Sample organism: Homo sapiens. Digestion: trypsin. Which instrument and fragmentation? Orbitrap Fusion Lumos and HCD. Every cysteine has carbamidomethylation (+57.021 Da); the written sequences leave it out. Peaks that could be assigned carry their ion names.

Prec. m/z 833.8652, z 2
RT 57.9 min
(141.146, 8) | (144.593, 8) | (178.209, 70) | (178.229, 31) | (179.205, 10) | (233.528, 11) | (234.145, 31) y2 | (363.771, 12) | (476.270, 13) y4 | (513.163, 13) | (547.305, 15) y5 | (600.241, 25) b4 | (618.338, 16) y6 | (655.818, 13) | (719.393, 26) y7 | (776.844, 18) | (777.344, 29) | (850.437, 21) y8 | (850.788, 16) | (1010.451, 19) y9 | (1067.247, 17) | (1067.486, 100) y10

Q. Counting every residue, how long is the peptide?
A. 14 residues long.

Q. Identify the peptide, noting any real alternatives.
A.
* (pyro)-QDMK(gg)GCMTAAEISK (prob. 0.99)

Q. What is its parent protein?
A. ADP-ribosylation factor-like protein 5B (ARL5B, Q96KC2), residues 127 to 140.

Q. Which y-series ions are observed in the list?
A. y2, y4, y5, y6, y7, y8, y9 and y10.

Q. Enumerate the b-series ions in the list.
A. b4.